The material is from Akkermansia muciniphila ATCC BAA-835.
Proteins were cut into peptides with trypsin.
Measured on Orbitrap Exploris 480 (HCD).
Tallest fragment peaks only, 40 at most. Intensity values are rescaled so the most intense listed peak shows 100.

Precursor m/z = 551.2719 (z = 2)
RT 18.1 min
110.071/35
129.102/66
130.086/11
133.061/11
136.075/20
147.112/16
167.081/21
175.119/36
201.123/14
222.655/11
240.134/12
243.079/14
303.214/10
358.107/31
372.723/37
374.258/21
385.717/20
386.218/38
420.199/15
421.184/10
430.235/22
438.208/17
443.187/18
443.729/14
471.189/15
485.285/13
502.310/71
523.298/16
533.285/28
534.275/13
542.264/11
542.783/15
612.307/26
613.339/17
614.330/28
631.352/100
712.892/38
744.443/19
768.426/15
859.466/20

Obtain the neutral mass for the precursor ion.
1100.529 Da [(m/z − 1.00728) × 2].

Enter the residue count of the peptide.
Peptide length = 9 residues.

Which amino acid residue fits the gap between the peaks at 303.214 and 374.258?
Between the peaks lies a gap of 71.044, matching alanine (A), for which the residue mass is 71.037.

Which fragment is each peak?
y1 +K 147.11
y2 +R 303.21
y3 +A 374.26
y4 +Q 502.31
y5 +E 631.35
y6 +L 744.44
y6^2+ 372.72
y7 +D 859.47
y7^2+ 430.24
b2 +(-17.03)-QM 243.08
b3 +D 358.11
b4 +L 471.19
y1-H2O 129.10
y1-NH3 130.09
y4-NH3 485.29
y5-H2O 613.34
y5-NH3 614.33
prec-H2O^2+ 542.26

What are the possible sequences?
(-17.03)-QMDLEQARK
Probability correct: 0.99

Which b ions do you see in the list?
b2, b3 and b4.

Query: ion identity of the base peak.
The ion at m/z 631.352 is y5, corresponding to the last 5 residues (EQARK), charge 1+.

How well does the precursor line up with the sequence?
The theoretical value, m/z 551.2715, yields a relative error of +0.7 ppm.